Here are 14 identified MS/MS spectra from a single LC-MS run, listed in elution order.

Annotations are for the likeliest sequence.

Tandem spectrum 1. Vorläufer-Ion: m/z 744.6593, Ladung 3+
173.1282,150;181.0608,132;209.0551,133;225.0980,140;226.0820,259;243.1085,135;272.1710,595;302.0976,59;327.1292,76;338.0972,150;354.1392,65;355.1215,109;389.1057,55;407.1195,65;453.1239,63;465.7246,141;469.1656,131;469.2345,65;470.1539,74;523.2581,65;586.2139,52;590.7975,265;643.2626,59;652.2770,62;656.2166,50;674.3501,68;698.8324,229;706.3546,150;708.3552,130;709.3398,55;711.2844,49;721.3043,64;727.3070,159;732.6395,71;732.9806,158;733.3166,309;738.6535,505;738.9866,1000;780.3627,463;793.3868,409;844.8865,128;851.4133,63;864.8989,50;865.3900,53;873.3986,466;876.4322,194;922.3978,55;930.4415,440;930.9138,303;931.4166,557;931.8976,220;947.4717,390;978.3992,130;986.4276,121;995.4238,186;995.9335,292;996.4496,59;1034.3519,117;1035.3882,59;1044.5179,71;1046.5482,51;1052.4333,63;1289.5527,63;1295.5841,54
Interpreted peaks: y6 (706.3546), y7 +S (793.3868), y8 +H (930.4415), y8++ (465.7246), y10++ +HL (590.7975), y12++ +TD (698.8324), y13++ +Y (780.3627), y14++ +E (844.8865), y15++ +G (873.3986), y16++ +N(deam) (930.9138), y17++ +E (995.4238), b2 +QN (243.1085), y16-NH3++ (922.3978), y17-H2O++ (986.4276), b2-H2O (225.0980), b2-NH3 (226.0820), b3-H2O (354.1392), b3-NH3 (355.1215), b4-H2O (469.1656), b4-NH3 (470.1539), b6-NH3 (656.2166), b10-H2O++ (586.2139), b12-H2O++ (711.2844), prec-H2O+++ (738.6535), prec-NH3+++ (738.9866), internal-EN(deam)G (302.0976), y16++ isotope (931.4166), y17++ isotope (995.9335)
Best candidate: QNEN(deam)GEYTDHLHSASC(cam)QIK
Confidence: 99%

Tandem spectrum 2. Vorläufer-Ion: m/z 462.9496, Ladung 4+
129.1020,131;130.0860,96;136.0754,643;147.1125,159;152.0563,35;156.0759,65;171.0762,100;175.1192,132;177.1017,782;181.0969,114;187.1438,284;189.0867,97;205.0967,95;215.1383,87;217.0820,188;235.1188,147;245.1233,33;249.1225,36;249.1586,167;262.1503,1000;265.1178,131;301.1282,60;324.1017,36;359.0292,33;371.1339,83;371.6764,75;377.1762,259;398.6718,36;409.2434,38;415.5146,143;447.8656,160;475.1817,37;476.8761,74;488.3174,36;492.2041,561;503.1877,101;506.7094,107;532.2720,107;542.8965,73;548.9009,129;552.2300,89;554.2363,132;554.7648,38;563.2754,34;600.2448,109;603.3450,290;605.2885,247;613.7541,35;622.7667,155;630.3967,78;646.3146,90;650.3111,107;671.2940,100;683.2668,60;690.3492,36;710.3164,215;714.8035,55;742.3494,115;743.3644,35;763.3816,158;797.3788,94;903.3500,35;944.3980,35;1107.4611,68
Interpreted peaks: y1 +R (175.1192), y2 +S (262.1503), y3 +D (377.1762), y4 +N(deam) (492.2041), y5 +L (605.2885), y6 +H (742.3494), y6++ (371.6764), y8 +SD (944.3980), y9 +Y (1107.4611), y9++ (554.2363), y10++ +H (622.7667), y10+++ (415.5146), y11++ +P (671.2940), y11+++ (447.8656), y12++ +S (714.8035), y12+++ (476.8761), y14+++ +TD (548.9009), b2 +GF (205.0967), y2-NH3 (245.1233), y4-NH3 (475.1817), b11-H2O++ (613.7541), a2 (177.1017), internal-TD-CO (189.0867), internal-TD (217.0820), internal-PH (235.1188), internal-FT (249.1225), internal-HY (301.1282), internal-HYSD (503.1877), Y immonium (136.0754)
Best candidate: GFTDSPHYSDHLN(deam)DSR
Confidence: 99%

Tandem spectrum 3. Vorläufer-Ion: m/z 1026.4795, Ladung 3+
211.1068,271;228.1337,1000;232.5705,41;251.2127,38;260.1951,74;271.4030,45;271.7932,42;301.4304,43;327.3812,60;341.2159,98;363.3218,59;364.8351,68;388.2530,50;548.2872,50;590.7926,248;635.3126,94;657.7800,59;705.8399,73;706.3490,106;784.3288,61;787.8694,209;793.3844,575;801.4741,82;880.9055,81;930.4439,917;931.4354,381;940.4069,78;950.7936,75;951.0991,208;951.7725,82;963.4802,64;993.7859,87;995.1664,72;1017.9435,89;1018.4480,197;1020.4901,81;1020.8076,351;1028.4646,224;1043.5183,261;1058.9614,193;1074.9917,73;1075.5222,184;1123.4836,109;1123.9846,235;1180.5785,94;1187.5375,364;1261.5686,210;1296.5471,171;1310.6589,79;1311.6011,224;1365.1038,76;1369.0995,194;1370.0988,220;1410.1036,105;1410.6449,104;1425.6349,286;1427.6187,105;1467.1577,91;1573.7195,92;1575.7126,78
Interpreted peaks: y2 +IK (260.1951), y3 +Q (388.2530), y4 +C(cam) (548.2872), y5 +S (635.3126), y6 +A (706.3490), y7 +S (793.3844), y8 +H (930.4439), y9 +L (1043.5183), y10 +H (1180.5785), y10++ (590.7926), y12 +TE (1410.6449), y12++ (705.8399), y13 +Y (1573.7195), y18++ (1058.9614), y19++ +E (1123.4836), y20++ +K (1187.5375), y22++ +TF (1311.6011), y23++ +D (1369.0995), y24++ +I (1425.6349), b2 +VQ (228.1337), b3 +I (341.2159), b9 (1075.5222), b17++ (1017.9435), b2-NH3 (211.1068), b16-H2O++ (940.4069), prec-NH3+++ (1020.8076), b17++ isotope (1018.4480), y19++ isotope (1123.9846)
Best candidate: VQIDTFKENENGEYTEHLHSASC(cam)QIK
Confidence: 90%

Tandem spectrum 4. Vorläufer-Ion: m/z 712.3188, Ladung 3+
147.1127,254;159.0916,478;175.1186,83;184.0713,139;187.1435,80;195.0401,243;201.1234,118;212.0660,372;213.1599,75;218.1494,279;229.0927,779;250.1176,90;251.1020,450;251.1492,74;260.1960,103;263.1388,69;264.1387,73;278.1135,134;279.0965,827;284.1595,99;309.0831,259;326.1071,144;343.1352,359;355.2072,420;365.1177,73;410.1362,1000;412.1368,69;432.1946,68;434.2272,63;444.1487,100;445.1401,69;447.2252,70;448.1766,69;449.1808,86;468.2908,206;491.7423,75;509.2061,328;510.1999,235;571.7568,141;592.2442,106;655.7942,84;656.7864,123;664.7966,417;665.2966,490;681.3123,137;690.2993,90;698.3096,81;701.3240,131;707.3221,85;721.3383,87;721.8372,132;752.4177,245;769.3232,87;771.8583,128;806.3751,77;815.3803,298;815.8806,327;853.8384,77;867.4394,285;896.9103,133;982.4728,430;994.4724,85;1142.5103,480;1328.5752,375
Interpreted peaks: y1 +K (147.1127), y2 +A (218.1494), y3 +H (355.2072), y4 +I (468.2908), y6 +HF (752.4177), y7 +D (867.4394), y7++ (434.2272), y8 +N(deam) (982.4728), y8++ (491.7423), y9 +C(cam) (1142.5103), y9++ (571.7568), y10 +W (1328.5752), y10++ (664.7966), y11++ +I (721.3383), y12++ +T (771.8583), y13++ +S (815.3803), y14++ +Y (896.9103), b2 +NN (229.0927), b3 +N (343.1352), y2-NH3 (201.1234), y10-H2O++ (655.7942), y13-H2O++ (806.3751), b2-NH3 (212.0660), b3-NH3 (326.1071), internal-NY-CO (250.1176), internal-YS (251.1020), internal-IH (251.1492), internal-NY (278.1135), W immonium (159.0916), y10++ isotope (665.2966), y11++ isotope (721.8372), y13++ isotope (815.8806)
Best candidate: NNNYSTIWC(cam)N(deam)DHFIHAK
Confidence: 99%

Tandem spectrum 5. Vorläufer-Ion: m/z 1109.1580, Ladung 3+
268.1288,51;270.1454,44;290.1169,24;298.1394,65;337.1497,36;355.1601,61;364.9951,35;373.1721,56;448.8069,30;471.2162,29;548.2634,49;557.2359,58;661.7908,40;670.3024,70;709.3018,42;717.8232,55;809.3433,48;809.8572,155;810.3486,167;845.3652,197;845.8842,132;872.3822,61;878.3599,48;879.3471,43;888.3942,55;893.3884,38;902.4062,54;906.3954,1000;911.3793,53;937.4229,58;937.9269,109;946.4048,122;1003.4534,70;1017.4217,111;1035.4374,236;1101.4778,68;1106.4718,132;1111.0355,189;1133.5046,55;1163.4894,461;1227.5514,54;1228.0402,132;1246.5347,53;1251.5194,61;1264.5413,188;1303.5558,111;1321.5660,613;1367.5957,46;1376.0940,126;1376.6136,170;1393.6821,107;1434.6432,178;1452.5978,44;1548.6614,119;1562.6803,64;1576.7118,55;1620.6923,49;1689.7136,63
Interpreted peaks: y5 (548.2634), y7 +TC(cam) (809.3433), y8 +P (906.3954), y9 +E (1035.4374), y11 +GA (1163.4894), y12 +T (1264.5413), y13 +G (1321.5660), y14 +L (1434.6432), y14++ (717.8232), y16 +AA (1576.7118), y19++ +PAE (937.4229), y23++ (1227.5514), y26++ +PAE (1376.0940), b9 (872.3822), b11 +PH (1106.4718), b13 +C(cam)W (1452.5978), b15 +PA (1620.6923), b18++ +EAA (946.4048), y8-H2O (888.3942), y9-H2O (1017.4217), y12-H2O (1246.5347), y13-H2O (1303.5558), y26-NH3++ (1367.5957), b6-H2O (557.2359), b22-H2O++ (1101.4778), internal-APT (270.1454), internal-PAE (298.1394), internal-GAEP (355.1601), internal-PTSS (373.1721), y19++ isotope (937.9269)
Best candidate: MAPTSSPAEPHC(cam)WPAEAALGTGAEPTC(cam)SQEGK
Confidence: 90%

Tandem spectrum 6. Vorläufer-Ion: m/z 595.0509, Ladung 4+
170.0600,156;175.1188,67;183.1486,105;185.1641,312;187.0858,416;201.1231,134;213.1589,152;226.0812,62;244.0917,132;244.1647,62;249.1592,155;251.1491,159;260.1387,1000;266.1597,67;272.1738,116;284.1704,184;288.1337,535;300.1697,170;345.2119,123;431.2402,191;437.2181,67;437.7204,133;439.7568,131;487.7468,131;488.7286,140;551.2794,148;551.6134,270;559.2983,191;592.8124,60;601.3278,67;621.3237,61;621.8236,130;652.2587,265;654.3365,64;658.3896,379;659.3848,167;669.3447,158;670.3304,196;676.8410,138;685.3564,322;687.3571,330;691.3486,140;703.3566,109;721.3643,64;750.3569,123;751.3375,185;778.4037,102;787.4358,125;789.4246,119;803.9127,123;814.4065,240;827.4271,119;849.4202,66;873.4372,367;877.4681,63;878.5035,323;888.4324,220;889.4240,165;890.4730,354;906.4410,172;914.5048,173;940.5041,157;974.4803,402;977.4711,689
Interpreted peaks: y2 +HK (284.1704), y3 +F (431.2402), y4 +Q (559.2983), y5 +Q (687.3571), y6 +W (873.4372), y6++ (437.2181), y7 +T (974.4803), y7++ (487.7468), y9++ +PL (592.8124), y10++ +G (621.3237), y11++ +Q (685.3564), y16+++ (654.3365), b2 +TW (288.1337), y2-H2O (266.1597), y5-NH3 (670.3304), y11-NH3++ (676.8410), a2 (260.1387)
Best candidate: TWENIQHVQGPLTWQQFHK
Confidence: 99%

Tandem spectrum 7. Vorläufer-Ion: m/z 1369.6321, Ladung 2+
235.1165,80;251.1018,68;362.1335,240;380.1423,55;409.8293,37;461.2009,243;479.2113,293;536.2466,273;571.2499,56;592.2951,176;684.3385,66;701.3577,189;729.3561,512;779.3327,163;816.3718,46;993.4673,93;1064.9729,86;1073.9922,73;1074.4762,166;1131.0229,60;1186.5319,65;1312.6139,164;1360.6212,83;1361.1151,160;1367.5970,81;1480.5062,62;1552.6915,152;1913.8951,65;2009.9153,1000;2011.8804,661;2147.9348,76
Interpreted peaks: y4 (536.2466), y6 +QD (779.3327), y8 +TI (993.4673), y13 (1552.6915), y17 (2009.9153), y18++ +H (1073.9922), b3 +DYT (380.1423), b4 +V (479.2113), b5 +L (592.2951), b6 +H (729.3561), y18-H2O++ (1064.9729), b3-H2O (362.1335), b4-H2O (461.2009), a2 (251.1018), a6 (701.3577), prec-H2O++ (1360.6212), prec-NH3++ (1361.1151), internal-HP (235.1165)
Best candidate: DYTVLHPSC(cam)LSVC(cam)NVTIQDTMER
Confidence: 90%

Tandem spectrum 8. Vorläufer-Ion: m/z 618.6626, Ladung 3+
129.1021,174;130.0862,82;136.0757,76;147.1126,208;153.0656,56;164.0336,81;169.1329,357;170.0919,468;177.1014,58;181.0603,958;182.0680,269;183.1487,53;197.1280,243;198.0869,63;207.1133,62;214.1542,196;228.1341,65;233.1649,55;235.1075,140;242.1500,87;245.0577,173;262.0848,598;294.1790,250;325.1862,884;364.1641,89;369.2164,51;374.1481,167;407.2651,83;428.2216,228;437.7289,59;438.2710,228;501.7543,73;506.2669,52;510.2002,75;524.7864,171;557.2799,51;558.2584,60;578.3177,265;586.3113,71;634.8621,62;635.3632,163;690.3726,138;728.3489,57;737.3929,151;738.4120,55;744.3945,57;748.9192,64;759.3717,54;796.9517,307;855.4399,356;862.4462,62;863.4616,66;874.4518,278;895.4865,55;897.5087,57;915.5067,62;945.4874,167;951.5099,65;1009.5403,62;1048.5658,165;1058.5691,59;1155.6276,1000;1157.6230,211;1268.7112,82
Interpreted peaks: y1 +K (147.1126), y2 +F (294.1790), y3 +L (407.2651), y6 +SGW (737.3929), y7 +H (874.4518), y7++ (437.7289), y8 +A (945.4874), y9 +L (1058.5691), y10 +P (1155.6276), y10++ (578.3177), y11 +L (1268.7112), y11++ (634.8621), y14++ +PVQ (796.9517), b2 +NM(ox) (262.0848), y1-H2O (129.1021), y1-NH3 (130.0862), y12-NH3++ (690.3726), b2-CH4SO (198.0869), b2-NH3 (245.0577), internal-PVQ (325.1862), internal-PVQL (438.2710), internal-PLAHS (506.2669)
Best candidate: NM(ox)PVQLPLAHSGWLFK
Confidence: 99%

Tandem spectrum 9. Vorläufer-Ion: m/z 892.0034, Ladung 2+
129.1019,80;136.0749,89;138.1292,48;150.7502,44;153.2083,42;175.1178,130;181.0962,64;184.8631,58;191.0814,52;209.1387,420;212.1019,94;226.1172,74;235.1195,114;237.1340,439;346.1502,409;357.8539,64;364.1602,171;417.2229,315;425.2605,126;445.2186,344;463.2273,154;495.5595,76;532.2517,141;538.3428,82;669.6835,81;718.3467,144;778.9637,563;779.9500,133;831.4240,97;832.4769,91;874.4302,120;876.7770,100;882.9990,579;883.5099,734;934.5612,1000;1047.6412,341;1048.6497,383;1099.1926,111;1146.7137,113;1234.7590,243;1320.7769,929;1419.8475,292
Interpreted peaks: y1 +R (175.1178), y3 +LH (425.2605), y4 +I (538.3428), y7 +PWI (934.5612), y8 +L (1047.6412), y9 +V (1146.7137), y11 +SS (1320.7769), y12 +V (1419.8475), y13++ +H (778.9637), b3 +EPH (364.1602), b4 +V (463.2273), b3-H2O (346.1502), b4-H2O (445.2186), b5-H2O (532.2517), b7-H2O (718.3467), b8-H2O (831.4240), prec-H2O++ (882.9990), internal-HV-CO (209.1387), internal-PH (235.1195), internal-HV (237.1340), y8 isotope (1048.6497)
Best candidate: EPHVSSVLPWIILHR
Confidence: 99%

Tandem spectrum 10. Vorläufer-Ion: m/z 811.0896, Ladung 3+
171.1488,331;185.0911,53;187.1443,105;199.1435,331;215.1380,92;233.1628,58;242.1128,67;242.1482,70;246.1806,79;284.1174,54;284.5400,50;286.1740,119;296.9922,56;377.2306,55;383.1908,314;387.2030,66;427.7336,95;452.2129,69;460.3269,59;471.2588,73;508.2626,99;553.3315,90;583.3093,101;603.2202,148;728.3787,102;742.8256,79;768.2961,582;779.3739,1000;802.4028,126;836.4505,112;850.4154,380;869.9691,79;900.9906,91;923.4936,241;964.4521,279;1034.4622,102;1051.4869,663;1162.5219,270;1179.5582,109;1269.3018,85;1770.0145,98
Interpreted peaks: y2 +VK (246.1806), y4 +MM (508.2626), y7 +PSS (779.3739), y8 +A (850.4154), y9 +N (964.4521), y10 +S (1051.4869), y11 +Q (1179.5582), b2 +VV (199.1435), b3 +S (286.1740), b6 +PGI (553.3315), y10-NH3 (1034.4622), y11-NH3 (1162.5219), a2 (171.1488), internal-SP (185.0911), internal-LT-CO (187.1443), internal-LT (215.1380), internal-SPG (242.1128), internal-LQ (242.1482), internal-PGID (383.1908), internal-PGIDLS (583.3093)
Best candidate: VVSPGIDLSGLTLQSNAPSSMMVK
Confidence: 90%

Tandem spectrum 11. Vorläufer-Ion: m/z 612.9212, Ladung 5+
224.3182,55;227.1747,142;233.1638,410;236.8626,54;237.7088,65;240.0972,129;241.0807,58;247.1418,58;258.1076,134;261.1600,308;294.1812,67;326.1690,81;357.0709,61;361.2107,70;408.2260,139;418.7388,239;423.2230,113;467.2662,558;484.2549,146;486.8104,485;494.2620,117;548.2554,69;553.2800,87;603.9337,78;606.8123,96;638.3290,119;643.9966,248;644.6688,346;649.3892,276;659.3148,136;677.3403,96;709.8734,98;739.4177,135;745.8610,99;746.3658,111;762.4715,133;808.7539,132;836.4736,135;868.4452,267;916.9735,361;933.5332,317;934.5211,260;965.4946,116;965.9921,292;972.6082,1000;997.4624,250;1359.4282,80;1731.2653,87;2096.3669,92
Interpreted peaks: y6 (739.4177), y7 +P (836.4736), y7++ (418.7388), y8 +P (933.5332), y8++ (467.2662), y15++ (868.4452), y16++ +P (916.9735), y17++ +P (965.4946), y17+++ (643.9966), b2 +FI (261.1600), b3 +F (408.2260), b5 +VM (638.3290), a2 (233.1638), internal-PPV (294.1812), internal-PVE (326.1690), internal-PPVE (423.2230), internal-PPVEA (494.2620)
Best candidate: FIFVMPPVEAPPPSLHAC(cam)HPPPWLAPR
Confidence: 90%

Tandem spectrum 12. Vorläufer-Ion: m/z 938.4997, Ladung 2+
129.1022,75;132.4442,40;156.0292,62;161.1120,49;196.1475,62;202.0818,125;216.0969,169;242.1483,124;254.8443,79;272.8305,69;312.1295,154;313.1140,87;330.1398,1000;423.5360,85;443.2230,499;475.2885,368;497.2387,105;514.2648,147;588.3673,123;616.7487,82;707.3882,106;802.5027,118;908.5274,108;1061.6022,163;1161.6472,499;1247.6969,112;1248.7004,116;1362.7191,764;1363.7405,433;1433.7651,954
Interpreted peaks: y4 (475.2885), y5 +L (588.3673), y7 +TL (802.5027), y9 +MQ (1061.6022), y11 +SV (1247.6969), y12 +N(deam) (1362.7191), y13 +A (1433.7651), b2 +NS (202.0818), b3 +Q (330.1398), b4 +L (443.2230), b5 +A (514.2648), y1-H2O (129.1022), b3-H2O (312.1295), b3-NH3 (313.1140), b5-NH3 (497.2387), internal-SQ (216.0969), internal-QL (242.1483), y11 isotope (1248.7004)
Best candidate: NSQLAN(deam)SVMQTLLSQLK
Confidence: 95%

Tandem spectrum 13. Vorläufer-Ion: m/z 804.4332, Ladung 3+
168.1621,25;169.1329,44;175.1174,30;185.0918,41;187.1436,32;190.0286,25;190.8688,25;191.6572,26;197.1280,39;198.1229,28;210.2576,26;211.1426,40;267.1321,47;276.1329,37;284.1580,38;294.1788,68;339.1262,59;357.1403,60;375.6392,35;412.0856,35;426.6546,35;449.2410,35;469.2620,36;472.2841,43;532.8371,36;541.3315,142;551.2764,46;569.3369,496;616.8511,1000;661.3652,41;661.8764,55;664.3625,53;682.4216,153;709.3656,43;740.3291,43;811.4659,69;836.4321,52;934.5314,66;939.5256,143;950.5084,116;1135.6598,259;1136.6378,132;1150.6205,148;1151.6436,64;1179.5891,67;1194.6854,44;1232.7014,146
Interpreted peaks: y1 +R (175.1174), y4 +PSL (472.2841), y5 +P (569.3369), y6 +L (682.4216), y7 +E (811.4659), y8 +Q (939.5256), y10 +PV (1135.6598), y11 +P (1232.7014), y11++ (616.8511), b4 (449.2410), b10 (1179.5891), b2-H2O (185.0918), b3-H2O (284.1580), internal-PV-CO (169.1329), internal-PV (197.1280), internal-LP (211.1426), internal-FQ (276.1329), internal-PPV (294.1788), internal-PPVQEL (664.3625)
Best candidate: TTVFQYPVGWPPVQELPPSLR
Confidence: 90%

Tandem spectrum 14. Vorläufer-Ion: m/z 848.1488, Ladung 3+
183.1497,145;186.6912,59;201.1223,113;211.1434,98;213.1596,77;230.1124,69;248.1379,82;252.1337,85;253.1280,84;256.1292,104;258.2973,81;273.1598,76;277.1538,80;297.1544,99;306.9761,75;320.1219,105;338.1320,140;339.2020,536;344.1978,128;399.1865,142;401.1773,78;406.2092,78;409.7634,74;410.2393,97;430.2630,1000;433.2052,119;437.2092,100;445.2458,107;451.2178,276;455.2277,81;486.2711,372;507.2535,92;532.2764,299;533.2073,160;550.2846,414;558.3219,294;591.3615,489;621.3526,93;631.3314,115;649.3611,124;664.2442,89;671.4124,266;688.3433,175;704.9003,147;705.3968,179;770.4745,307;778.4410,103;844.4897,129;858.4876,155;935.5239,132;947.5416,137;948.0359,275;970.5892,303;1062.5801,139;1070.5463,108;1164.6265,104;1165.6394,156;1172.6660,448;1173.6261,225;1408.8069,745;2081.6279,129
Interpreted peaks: y4 (430.2630), y5 +Q (558.3219), y6 +L (671.4124), y7 +V (770.4745), y9 +SL (970.5892), y13 (1408.8069), y13++ (704.9003), y14++ +F (778.4410), y17++ +PIQ (947.5416), b5 (550.2846), b6 +V (649.3611), b3-H2O (256.1292), b5-H2O (532.2764), internal-SSY-H2O (320.1219), internal-SSY (338.1320), internal-PIQ (339.2020), internal-FPV (344.1978), internal-SSYL (451.2178), internal-PIQF (486.2711), y13++ isotope (705.3968), y17++ isotope (948.0359)
Best candidate: VSSYLVPIQFPVNQSLVLQPSVK
Confidence: 90%

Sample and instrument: organism=Homo sapiens. Conditions of this sample: strain: K562; treatment: none (nuclear proteome); extract: nuclear extract, FASP digest; method: label-free, SAX fractionation; fraction: SAX pH 5. The digestion used trypsin. The peptide ions were fragmented by HCD.